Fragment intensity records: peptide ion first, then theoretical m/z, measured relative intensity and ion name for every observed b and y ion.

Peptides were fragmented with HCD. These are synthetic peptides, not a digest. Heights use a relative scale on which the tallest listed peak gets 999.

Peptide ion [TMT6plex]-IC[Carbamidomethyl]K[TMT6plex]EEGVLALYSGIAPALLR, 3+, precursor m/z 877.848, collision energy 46
<peaks>
175.119 : 490 (y1)
285.192 : 20 (y5^2)
288.203 : 70 (y2)
343.254 : 210 (b1)
401.287 : 50 (y3)
430.775 : 50 (b3^2)
472.324 : 40 (y4)
495.296 : 160 (b4^2)
503.285 : 110 (b2)
559.818 : 430 (b5^2)
569.377 : 230 (y5)
588.328 : 999 (b6^2)
637.863 : 729 (b7^2)
640.414 : 150 (y6)
694.405 : 500 (b8^2)
729.923 : 390 (b9^2)
753.498 : 40 (y7)
786.465 : 100 (b10^2)
810.520 : 160 (y8)
860.543 : 20 (b3)
867.997 : 10 (b11^2)
886.501 : 10 (y17^2)
897.552 : 270 (y9)
1060.615 : 220 (y10)
1118.628 : 100 (b5)
1173.699 : 100 (y11)
1175.649 : 100 (b6)
1244.736 : 90 (y12)
1274.718 : 60 (b7)
1357.820 : 60 (y13)
1387.802 : 20 (b8)
1458.839 : 20 (b9)
1513.910 : 20 (y15)
1642.953 : 20 (y16)
</peaks>

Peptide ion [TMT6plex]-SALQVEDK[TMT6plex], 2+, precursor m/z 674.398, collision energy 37
<peaks>
317.202 : 360 (b1)
376.276 : 999 (y1)
388.239 : 480 (b2)
491.303 : 250 (y2)
501.323 : 460 (b3)
620.345 : 400 (y3)
629.382 : 719 (b4)
719.414 : 440 (y4)
728.450 : 330 (b5)
847.472 : 280 (y5)
857.493 : 300 (b6)
960.556 : 300 (y6)
972.520 : 639 (b7)
1031.593 : 260 (y7)
</peaks>

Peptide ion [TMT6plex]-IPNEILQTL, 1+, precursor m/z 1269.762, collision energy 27
<peaks>
343.254 : 829 (b1)
361.208 : 20 (y3)
440.307 : 30 (b2)
474.292 : 30 (y4)
554.350 : 90 (b3)
587.376 : 10 (y5)
683.393 : 440 (b4)
716.419 : 10 (y6)
796.477 : 719 (b5)
909.561 : 699 (b6)
927.515 : 999 (y8)
1037.619 : 669 (b7)
1138.667 : 410 (b8)
</peaks>

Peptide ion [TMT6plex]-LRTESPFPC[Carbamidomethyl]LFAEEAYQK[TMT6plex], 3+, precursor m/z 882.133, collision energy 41
<peaks>
250.181 : 30 (b2^2)
300.705 : 20 (b3^2)
343.254 : 80 (b1)
365.226 : 220 (b4^2)
376.276 : 999 (y1)
408.742 : 240 (b5^2)
457.269 : 210 (b6^2)
499.355 : 60 (b2)
504.334 : 749 (y2)
530.803 : 579 (b7^2)
579.329 : 330 (b8^2)
600.403 : 30 (b3)
659.345 : 879 (b9^2)
667.398 : 549 (y3)
715.887 : 310 (b10^2)
729.446 : 210 (b4)
738.435 : 430 (y4)
789.421 : 160 (b11^2)
816.478 : 140 (b5)
824.940 : 70 (b12^2)
867.477 : 220 (y5)
889.461 : 50 (b13^2)
913.530 : 50 (b6)
996.520 : 190 (y6)
1060.599 : 410 (b7)
1067.557 : 180 (y7)
1214.625 : 80 (y8)
1317.682 : 50 (b9)
</peaks>

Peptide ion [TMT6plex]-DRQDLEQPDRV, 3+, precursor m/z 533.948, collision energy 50
<peaks>
118.086 : 20 (y1)
251.153 : 240 (b2^2)
274.187 : 370 (y2)
315.182 : 70 (b3^2)
345.197 : 260 (b1)
372.188 : 90 (y6^2)
372.696 : 999 (b4^2)
389.214 : 50 (y3)
429.238 : 130 (b5^2)
486.267 : 180 (y4)
493.759 : 270 (b6^2)
501.298 : 190 (b2)
557.788 : 90 (b7^2)
606.315 : 10 (b8^2)
614.326 : 70 (y5)
629.357 : 20 (b3)
663.828 : 30 (b9^2)
743.368 : 40 (y6)
744.384 : 70 (b4)
856.452 : 40 (y7)
857.468 : 30 (b5)
986.510 : 30 (b6)
</peaks>

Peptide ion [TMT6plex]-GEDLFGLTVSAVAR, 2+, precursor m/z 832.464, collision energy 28
<peaks>
175.119 : 250 (y1)
246.156 : 40 (y2)
287.192 : 60 (b1)
345.224 : 30 (y3)
416.234 : 170 (b2)
503.294 : 60 (y5)
531.261 : 999 (b3)
602.362 : 50 (y6)
624.851 : 80 (y12^2)
644.345 : 190 (b4)
703.410 : 90 (y7)
791.414 : 200 (b5)
816.494 : 50 (y8)
848.435 : 110 (b6)
873.515 : 210 (y9)
961.519 : 130 (b7)
1020.584 : 180 (y10)
1062.567 : 70 (b8)
1133.668 : 619 (y11)
1161.635 : 40 (b9)
1248.667 : 140 (b10)
1319.704 : 40 (b11)
1377.737 : 30 (y13)
1418.773 : 50 (b12)
1489.810 : 60 (b13)
</peaks>

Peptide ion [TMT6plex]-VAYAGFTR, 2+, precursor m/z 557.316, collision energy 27
<peaks>
175.119 : 999 (y1)
276.167 : 70 (y2)
329.239 : 929 (b1)
400.276 : 280 (b2)
480.257 : 80 (y4)
551.294 : 170 (y5)
563.339 : 200 (b3)
634.376 : 210 (b4)
691.398 : 390 (b5)
714.357 : 190 (y6)
785.394 : 649 (y7)
838.466 : 410 (b6)
939.514 : 250 (b7)
</peaks>

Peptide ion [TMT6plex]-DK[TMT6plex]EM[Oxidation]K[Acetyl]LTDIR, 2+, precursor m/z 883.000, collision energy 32
<peaks>
175.119 : 120 (y1)
288.203 : 999 (y2)
345.197 : 40 (b1)
403.230 : 20 (y3)
504.278 : 10 (y4)
617.362 : 10 (y5)
702.455 : 20 (b2)
710.905 : 40 (y9^2)
739.402 : 40 (b8^2)
787.467 : 60 (y6)
795.944 : 10 (b9^2)
831.498 : 50 (b3)
1477.797 : 40 (b8)
</peaks>

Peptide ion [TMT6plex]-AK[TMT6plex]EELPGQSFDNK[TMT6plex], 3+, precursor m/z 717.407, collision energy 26
<peaks>
376.276 : 71 (y1)
394.258 : 112 (b3^2)
458.779 : 479 (b4^2)
484.256 : 71 (y6^2)
490.319 : 418 (y2)
515.321 : 999 (b5^2)
561.293 : 734 (y8^2)
563.847 : 112 (b6^2)
592.358 : 143 (b7^2)
605.346 : 235 (y3)
617.835 : 51 (y9^2)
656.387 : 438 (b8^2)
699.903 : 336 (b9^2)
752.414 : 173 (y4)
773.438 : 153 (b10^2)
830.951 : 510 (b11^2)
839.446 : 275 (y5)
887.972 : 71 (b12^2)
916.550 : 102 (b4)
967.505 : 41 (y6)
1024.526 : 112 (y7)
1029.635 : 347 (b5)
1121.579 : 438 (y8)
1234.663 : 82 (y9)
1311.767 : 41 (b8)
</peaks>

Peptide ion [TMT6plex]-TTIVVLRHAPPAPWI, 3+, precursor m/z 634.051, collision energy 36
<peaks>
132.102 : 30 (y1)
318.181 : 110 (y2)
331.218 : 30 (b1)
415.234 : 220 (y3)
432.266 : 20 (b2)
486.271 : 10 (y4)
506.839 : 80 (b7^2)
545.350 : 70 (b3)
575.369 : 150 (b8^2)
583.324 : 10 (y5)
610.887 : 569 (b9^2)
644.418 : 50 (b4)
659.414 : 150 (b10^2)
680.377 : 80 (y6)
707.940 : 170 (b11^2)
734.943 : 20 (y13^2)
743.459 : 999 (b12^2)
785.467 : 10 (y14^2)
791.985 : 10 (b13^2)
856.570 : 20 (b6)
885.025 : 30 (b14^2)
1012.672 : 10 (b7)
1220.768 : 30 (b9)
</peaks>

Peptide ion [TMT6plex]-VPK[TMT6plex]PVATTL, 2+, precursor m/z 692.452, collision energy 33
<peaks>
233.150 : 50 (y2)
329.239 : 999 (b1)
334.197 : 10 (y3)
490.339 : 260 (b5^2)
525.857 : 350 (b6^2)
528.337 : 60 (y8^2)
576.381 : 390 (b7^2)
601.356 : 80 (y6)
626.905 : 330 (b8^2)
783.549 : 40 (b3)
958.613 : 20 (y7)
979.670 : 20 (b5)
1050.708 : 10 (b6)
1055.666 : 609 (y8)
</peaks>

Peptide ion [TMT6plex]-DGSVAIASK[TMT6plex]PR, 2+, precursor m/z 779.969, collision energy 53
<peaks>
175.119 : 440 (y1)
272.172 : 490 (y2)
345.197 : 709 (b1)
402.219 : 350 (b2)
489.251 : 999 (b3)
588.319 : 669 (b4)
629.430 : 100 (y3)
659.356 : 769 (b5)
716.462 : 70 (y4)
772.440 : 210 (b6)
843.477 : 120 (b7)
971.620 : 60 (y7)
1214.742 : 80 (y10)
</peaks>

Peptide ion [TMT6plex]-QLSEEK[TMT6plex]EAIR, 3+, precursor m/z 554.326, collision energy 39
<peaks>
175.119 : 999 (y1)
288.203 : 50 (y2)
358.229 : 420 (b1)
359.240 : 380 (y3)
423.274 : 230 (y5^2)
471.313 : 180 (b2)
487.795 : 220 (y6^2)
552.317 : 50 (y7^2)
558.345 : 130 (b3)
587.348 : 300 (b6^2)
595.833 : 150 (y8^2)
651.869 : 659 (b7^2)
652.375 : 589 (y9^2)
687.387 : 719 (b4)
743.930 : 330 (b9^2)
816.430 : 70 (b5)
845.541 : 10 (y5)
1103.626 : 10 (y7)
1190.658 : 30 (y8)
1303.742 : 20 (y9)
</peaks>

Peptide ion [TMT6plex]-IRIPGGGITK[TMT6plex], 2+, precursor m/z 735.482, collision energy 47
<peaks>
343.254 : 725 (b1)
376.276 : 490 (y1)
477.323 : 333 (y2)
499.355 : 999 (b2)
590.407 : 59 (y3)
612.439 : 98 (b3)
647.429 : 59 (y4)
761.472 : 98 (y6)
823.535 : 39 (b6)
858.525 : 509 (y7)
880.557 : 59 (b7)
971.609 : 59 (y8)
1094.688 : 39 (b9)
</peaks>